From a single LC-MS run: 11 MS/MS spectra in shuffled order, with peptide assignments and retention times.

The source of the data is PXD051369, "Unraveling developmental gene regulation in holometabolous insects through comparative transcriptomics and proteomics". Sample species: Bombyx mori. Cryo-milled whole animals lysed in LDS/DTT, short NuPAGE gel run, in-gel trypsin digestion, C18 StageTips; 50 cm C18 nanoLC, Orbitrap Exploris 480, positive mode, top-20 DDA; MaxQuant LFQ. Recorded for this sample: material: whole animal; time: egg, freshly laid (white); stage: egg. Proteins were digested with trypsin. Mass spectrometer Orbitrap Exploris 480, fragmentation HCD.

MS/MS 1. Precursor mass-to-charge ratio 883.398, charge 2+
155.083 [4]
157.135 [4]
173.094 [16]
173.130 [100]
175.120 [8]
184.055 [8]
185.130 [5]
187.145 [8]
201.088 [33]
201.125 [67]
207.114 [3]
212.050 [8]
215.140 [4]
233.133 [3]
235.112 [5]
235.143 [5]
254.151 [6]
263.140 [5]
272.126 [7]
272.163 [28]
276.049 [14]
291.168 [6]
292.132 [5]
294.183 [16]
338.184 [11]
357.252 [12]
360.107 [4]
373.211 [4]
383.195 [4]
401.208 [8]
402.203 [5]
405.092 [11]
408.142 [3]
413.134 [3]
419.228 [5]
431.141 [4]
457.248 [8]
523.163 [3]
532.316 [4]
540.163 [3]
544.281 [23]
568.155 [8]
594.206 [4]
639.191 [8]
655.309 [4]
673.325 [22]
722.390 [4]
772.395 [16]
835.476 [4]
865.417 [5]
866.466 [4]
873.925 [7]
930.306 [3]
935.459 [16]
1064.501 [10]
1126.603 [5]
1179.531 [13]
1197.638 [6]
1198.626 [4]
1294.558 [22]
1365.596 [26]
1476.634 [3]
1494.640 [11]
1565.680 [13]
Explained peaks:
y2	294.183
y3	457.248
y4	544.281
y5	673.325
y6	772.395
y7	935.459
y8	1064.501
y9	1179.531
y10	1294.558
y11	1365.596
y12	1494.640
y13	1565.680
b2	201.125
b3	272.163
b4	401.208
y5-H2O	655.309
y12-H2O	1476.634
b3-H2O	254.151
b4-H2O	383.195
a2	173.130
a4	373.211
int. LA-CO	157.135
int. AE-CO	173.094
int. LA	185.130
int. AE	201.088
int. YV	263.140
int. AEA	272.126
int. DDE	360.107
int. DEY	408.142
int. EADD	431.141
Candidates:
#1 SLAEADDEYVESYFK, probability 0.99
Recorded at 95.0 min

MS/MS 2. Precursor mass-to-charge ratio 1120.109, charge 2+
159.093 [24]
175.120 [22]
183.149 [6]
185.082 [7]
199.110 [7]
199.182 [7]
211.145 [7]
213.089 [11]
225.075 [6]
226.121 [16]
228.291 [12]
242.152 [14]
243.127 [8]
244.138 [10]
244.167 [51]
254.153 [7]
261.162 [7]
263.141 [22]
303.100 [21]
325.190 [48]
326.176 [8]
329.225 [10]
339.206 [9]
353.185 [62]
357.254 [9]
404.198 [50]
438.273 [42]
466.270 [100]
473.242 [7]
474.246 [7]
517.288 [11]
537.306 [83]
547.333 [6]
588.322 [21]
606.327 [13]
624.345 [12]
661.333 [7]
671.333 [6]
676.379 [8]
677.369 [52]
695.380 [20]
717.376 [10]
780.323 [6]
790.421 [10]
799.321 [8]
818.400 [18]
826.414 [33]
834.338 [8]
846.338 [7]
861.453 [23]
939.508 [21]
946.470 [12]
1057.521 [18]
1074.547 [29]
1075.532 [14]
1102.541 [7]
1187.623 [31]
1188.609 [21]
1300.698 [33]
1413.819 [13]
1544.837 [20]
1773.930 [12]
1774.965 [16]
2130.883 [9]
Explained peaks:
y2	244.167
y3	404.198
y4	517.288
y5	588.322
y6	717.376
y7	818.400
y8	946.470
y9	1074.547
y10	1187.623
y11	1300.698
y13	1544.837
y16	1773.930
b4	353.185
b5	466.270
b6	537.306
b7	624.345
b8	695.380
b9	826.414
b10	939.508
y9-NH3	1057.521
b7-H2O	606.327
b8-H2O	677.369
a4	325.190
a5	438.273
int. IQ	242.152
Candidates:
#1 [Gln->pyro-Glu]-QGALIASAMILIQQTEALC[Carbamidomethyl]PK, probability 0.90
Recorded at 115.4 min

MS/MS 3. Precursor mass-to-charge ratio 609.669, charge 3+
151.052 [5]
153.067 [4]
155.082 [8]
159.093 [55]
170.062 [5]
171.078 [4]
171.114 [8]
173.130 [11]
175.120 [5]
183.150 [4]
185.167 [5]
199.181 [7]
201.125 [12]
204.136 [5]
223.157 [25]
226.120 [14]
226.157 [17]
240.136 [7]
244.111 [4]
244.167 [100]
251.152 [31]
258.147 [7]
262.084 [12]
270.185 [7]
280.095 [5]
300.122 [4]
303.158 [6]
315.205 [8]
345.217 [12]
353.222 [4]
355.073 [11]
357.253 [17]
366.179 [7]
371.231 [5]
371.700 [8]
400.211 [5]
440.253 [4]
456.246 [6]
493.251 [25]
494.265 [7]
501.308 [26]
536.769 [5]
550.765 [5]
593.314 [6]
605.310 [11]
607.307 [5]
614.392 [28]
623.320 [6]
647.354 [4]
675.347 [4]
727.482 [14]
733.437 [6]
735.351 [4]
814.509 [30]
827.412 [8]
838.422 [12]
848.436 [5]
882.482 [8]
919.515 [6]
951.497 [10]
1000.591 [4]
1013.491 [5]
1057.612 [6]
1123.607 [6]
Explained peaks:
y2	244.167
y3	357.253
y5	501.308
y6	614.392
y7	727.482
y8	814.509
y9	1000.591
y10	1057.612
b2	251.152
b3	366.179
b5	623.320
b7	827.412
b8	1013.491
b9^2+	550.765
b10^2+	607.307
y2-H2O	226.157
b5-H2O	605.310
b5-H2O^2+	303.158
a2	223.157
int. LG	171.114
int. SL-CO	173.130
int. SL	201.125
int. KE-H2O	240.136
int. GW	244.111
int. KE	258.147
int. SLLG	371.231
imm W	159.093
Candidates:
#1 HLDKEFGWSLLGSLPK, probability 0.99
Recorded at 106.3 min

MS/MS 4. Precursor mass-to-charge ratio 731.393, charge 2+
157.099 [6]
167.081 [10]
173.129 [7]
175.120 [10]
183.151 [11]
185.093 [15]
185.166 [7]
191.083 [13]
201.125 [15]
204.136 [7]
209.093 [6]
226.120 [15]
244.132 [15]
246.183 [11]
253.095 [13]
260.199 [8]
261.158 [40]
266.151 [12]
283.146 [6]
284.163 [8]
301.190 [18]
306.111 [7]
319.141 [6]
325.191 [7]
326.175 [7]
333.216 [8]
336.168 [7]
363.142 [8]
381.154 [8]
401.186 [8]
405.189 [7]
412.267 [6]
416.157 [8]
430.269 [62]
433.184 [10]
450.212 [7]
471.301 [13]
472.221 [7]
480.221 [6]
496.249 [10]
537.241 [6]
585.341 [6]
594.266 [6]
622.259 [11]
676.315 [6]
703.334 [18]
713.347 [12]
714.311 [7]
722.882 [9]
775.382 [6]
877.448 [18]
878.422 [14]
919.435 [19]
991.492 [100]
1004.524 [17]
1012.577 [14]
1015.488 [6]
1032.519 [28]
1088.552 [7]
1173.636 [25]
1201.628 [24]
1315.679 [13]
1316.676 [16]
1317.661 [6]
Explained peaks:
y2	261.158
y4	471.301
b2	201.125
b5	585.341
b7	877.448
b8	991.492
b8^2+	496.249
b9	1088.552
b10	1201.628
b11	1315.679
y2-NH3	244.132
a2	173.129
a10	1173.636
precursor-NH3^2+	722.882
int. NPL	325.191
b11 isotope	1316.676
Candidates:
#1 LSIDRYENPLNK, probability 0.99
Recorded at 68.0 min

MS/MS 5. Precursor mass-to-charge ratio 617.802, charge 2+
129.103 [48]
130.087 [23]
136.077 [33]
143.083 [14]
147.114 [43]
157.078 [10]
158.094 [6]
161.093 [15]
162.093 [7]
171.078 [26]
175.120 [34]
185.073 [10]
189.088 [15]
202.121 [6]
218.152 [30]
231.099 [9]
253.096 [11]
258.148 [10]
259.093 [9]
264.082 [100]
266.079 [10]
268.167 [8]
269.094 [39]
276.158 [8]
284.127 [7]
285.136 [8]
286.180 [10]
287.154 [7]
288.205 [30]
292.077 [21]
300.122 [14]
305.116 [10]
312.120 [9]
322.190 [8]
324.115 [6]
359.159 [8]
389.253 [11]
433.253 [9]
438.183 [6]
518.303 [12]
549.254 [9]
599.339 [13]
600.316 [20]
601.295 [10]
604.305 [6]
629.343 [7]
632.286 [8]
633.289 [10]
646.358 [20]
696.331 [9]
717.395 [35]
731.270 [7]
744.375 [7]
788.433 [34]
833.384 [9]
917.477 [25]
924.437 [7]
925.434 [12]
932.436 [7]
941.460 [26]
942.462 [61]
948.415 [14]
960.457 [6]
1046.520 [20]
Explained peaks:
y2	288.205
y3	389.253
y4	518.303
y5	646.358
y6	717.395
y7	788.433
y8	917.477
y9	1046.520
b2	189.088
b2-H2O	171.078
b3-H2O	300.122
a2	161.093
int. QET	359.159
Candidates:
#1 STEEAAQETRL, probability 0.99
Recorded at 40.3 min

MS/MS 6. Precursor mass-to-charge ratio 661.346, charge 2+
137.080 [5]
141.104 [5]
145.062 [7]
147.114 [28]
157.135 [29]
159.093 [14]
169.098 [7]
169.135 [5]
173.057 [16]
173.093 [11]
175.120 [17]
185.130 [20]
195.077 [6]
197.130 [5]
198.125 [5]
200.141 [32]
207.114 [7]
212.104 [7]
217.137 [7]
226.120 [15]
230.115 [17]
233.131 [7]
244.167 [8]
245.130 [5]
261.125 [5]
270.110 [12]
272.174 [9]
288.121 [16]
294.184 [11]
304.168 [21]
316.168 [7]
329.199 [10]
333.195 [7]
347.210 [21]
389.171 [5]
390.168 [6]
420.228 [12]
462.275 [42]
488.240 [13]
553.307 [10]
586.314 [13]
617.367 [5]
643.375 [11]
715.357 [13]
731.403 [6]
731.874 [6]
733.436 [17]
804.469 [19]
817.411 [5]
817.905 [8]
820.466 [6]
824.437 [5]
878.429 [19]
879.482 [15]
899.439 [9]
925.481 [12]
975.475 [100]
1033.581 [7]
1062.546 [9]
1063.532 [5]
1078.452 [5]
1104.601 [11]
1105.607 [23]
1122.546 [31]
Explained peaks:
y1	175.120
y2	272.174
y4	586.314
y5	715.357
y6	878.429
y7	975.475
y7^2+	488.240
y8	1122.546
b2	200.141
b3	347.210
b5^2+	304.168
b3-H2O	329.199
int. PYE	390.168
imm W	159.093
Candidates:
#1 AKFPYEWQPR, probability 0.90
Recorded at 72.0 min

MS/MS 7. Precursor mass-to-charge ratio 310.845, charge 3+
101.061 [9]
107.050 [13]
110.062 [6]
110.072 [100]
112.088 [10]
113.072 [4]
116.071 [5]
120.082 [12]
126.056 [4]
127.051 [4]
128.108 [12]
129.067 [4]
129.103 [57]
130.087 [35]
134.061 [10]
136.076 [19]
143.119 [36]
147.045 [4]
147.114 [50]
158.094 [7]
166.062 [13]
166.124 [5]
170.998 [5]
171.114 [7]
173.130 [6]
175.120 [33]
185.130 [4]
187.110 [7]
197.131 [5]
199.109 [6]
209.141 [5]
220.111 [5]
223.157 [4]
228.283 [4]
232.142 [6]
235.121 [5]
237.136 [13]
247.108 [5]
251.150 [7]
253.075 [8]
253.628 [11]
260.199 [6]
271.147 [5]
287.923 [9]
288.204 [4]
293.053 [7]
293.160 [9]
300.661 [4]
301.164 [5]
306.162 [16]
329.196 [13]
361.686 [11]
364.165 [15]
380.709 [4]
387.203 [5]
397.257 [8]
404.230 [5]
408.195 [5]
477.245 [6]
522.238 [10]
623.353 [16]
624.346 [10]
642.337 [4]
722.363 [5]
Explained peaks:
y1	147.114
y2	260.199
y3	397.257
y5	623.353
y6^2+	380.709
b2	171.114
y1-H2O	129.103
y1-NH3	130.087
a2	143.119
int. HPE	364.165
int. PEHI	477.245
imm H	110.072
Candidates:
#1 AVHPEHIK, probability 0.98
Recorded at 17.1 min

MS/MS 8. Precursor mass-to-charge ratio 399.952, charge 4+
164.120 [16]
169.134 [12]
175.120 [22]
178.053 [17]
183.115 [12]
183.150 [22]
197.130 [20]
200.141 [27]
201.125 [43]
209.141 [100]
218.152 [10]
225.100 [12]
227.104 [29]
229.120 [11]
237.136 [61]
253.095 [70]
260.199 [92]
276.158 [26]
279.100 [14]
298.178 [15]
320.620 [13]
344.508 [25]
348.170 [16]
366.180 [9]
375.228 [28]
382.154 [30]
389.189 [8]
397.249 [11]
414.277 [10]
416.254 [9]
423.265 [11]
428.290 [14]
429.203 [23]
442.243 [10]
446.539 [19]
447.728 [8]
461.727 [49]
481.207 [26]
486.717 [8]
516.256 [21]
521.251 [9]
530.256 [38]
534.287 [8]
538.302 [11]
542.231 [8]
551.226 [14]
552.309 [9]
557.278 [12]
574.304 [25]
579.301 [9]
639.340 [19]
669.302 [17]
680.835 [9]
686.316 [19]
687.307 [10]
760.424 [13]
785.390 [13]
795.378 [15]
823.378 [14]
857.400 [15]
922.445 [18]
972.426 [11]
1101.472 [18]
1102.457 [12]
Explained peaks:
y2	260.199
y3	375.228
y11^2+	680.835
b2	237.136
b3	366.180
b4	481.207
b8	922.445
b8^2+	461.727
b9^2+	530.256
b11^2+	669.302
b11^3+	446.539
b3-H2O	348.170
b9-H2O^2+	521.251
a2	209.141
int. DGLR	442.243
Candidates:
#1 HVEDGLRDHYDIK, probability 0.99
Recorded at 43.2 min

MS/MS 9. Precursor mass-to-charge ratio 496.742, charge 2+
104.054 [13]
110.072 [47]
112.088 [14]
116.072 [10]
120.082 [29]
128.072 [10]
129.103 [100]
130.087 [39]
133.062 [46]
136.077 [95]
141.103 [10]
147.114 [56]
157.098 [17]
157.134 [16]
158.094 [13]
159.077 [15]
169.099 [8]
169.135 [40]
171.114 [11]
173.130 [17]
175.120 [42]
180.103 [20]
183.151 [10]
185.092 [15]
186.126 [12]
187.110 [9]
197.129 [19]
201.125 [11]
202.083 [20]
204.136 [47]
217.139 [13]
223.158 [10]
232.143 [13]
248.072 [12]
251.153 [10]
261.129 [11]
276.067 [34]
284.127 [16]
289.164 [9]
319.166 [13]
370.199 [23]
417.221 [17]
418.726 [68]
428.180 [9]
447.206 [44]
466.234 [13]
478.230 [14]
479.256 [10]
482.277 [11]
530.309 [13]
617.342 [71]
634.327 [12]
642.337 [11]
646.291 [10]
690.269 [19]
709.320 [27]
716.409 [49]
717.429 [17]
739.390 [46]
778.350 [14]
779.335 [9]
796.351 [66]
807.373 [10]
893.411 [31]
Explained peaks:
y1	147.114
y2	204.136
y3	319.166
y4	466.234
y6	709.320
y7	796.351
y8	893.411
y8^2+	447.206
b2	197.129
y1-H2O	129.103
y1-NH3	130.087
y2-H2O	186.126
y2-NH3	187.110
y7-H2O	778.350
y7-NH3	779.335
a2	169.135
int. PSNE	428.180
imm F	120.082
Candidates:
#1 VPSNEFDGK, probability 0.99
Recorded at 36.3 min

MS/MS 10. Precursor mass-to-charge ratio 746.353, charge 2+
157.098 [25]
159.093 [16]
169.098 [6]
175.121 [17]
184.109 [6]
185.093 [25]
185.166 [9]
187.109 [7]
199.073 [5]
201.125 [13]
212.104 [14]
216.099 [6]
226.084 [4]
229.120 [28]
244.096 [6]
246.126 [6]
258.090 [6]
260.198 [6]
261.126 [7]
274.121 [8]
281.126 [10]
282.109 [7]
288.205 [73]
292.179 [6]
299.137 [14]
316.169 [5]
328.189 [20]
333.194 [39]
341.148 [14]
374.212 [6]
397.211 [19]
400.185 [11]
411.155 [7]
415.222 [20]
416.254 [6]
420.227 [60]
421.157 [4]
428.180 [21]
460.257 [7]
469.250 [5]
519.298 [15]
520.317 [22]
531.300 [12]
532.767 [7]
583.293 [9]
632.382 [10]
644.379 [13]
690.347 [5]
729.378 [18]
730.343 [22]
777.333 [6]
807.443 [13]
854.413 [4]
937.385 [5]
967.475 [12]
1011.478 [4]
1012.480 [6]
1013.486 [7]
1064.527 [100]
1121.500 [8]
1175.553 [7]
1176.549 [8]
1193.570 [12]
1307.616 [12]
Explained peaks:
y1	175.121
y2	288.205
y4	460.257
y6	644.379
y7	807.443
y8	967.475
y9	1064.527
y9^2+	532.767
y10	1193.570
y11	1307.616
b2	185.093
b3	299.137
b4	428.180
y10-H2O	1175.553
y10-NH3	1176.549
b3-H2O	281.126
b3-NH3	282.109
b4-NH3	411.155
a2	157.098
a4	400.185
int. PN-CO	184.109
int. DI-CO	201.125
int. PN	212.104
int. NE-CO	216.099
int. NE-H2O	226.084
int. DI	229.120
int. NE	244.096
int. PNE	341.148
int. PC[Carbamidomethyl]Y	421.157
Candidates:
#1 SPNEPC[Carbamidomethyl]YLAGDIR, probability 0.99
Recorded at 71.2 min

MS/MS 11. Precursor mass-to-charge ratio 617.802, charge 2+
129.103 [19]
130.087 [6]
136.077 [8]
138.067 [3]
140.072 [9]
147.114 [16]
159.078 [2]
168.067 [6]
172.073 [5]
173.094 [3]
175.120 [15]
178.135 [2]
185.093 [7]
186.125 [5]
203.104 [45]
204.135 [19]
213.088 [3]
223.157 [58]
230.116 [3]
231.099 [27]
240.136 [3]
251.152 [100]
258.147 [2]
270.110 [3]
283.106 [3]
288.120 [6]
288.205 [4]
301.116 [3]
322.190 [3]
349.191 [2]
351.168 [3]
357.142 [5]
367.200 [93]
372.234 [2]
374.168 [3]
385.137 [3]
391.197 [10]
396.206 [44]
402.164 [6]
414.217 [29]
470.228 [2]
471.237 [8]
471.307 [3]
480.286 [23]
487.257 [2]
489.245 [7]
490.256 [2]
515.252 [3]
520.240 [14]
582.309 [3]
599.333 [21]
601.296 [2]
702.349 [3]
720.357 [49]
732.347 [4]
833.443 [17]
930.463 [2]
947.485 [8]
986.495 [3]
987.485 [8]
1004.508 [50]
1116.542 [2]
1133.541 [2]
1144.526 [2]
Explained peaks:
y1	175.120
y3	391.197
y4	520.240
y6	720.357
y7	833.443
y8	947.485
y9	1004.508
b2	231.099
b3	288.120
b4	402.164
b5	515.252
y3-NH3	374.168
y5-H2O	601.296
y6-H2O	702.349
y8-NH3	930.463
y9-H2O	986.495
y9-NH3	987.485
b2-H2O	213.088
b3-H2O	270.110
b4-NH3	385.137
a2	203.104
a5	487.257
int. EGN-H2O	283.106
int. EGN	301.116
Candidates:
#1 TEGNLTVESER, probability 0.99
Recorded at 38.8 min